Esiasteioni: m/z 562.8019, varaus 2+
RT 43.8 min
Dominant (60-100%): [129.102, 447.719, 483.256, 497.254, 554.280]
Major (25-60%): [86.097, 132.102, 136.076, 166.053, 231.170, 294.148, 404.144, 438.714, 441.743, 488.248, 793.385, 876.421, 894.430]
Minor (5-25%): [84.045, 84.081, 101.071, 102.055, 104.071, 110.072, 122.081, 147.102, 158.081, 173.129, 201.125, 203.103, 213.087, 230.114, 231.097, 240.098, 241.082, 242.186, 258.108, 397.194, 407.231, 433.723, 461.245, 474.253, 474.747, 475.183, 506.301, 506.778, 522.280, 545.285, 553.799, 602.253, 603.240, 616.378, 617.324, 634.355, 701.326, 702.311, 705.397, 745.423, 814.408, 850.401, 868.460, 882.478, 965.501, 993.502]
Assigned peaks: y1 (132.102), y5 (616.378), y6 (745.423), y7 (882.478), y7 2+ (441.743), b8 (993.502), b8 2+ (497.254), b8-H2O 2+ (488.248), parent-H2O 2+ (553.799), Imm-E-H2O (84.045), Imm-L/I (86.097), Imm-Q (101.071), Imm-E (102.055), Imm-H (110.072)
Best candidate: LEHELQSRL
Posterior probability: 0.50
Further peaks fit a co-eluting peptide: QEYAQVIKM[+15.9949]/2 at m/z 563.28, with y1 (166.053), b2 (258.108), y2 (294.148), y3 (407.231), y4 (506.301), y5 (634.355), y6 (705.397), y7 (868.460)

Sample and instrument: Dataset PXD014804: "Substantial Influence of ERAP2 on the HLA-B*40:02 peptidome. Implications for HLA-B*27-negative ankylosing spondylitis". Sample organism: Homo sapiens. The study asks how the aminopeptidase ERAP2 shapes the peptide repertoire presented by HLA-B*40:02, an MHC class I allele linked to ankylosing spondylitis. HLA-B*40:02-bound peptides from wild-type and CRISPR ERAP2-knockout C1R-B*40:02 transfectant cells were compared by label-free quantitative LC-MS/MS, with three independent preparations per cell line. Sample conditions: strain: HMy2.C1R transfected with HLA-B*40:02; material: B lymphoblastoid cells; extract: HLA class I-bound peptides (W6/32 immunoaffinity, acid elution). Take into account that no protease digestion was applied to these peptides. Fragment spectra were generated by HCD and measured on Q Exactive.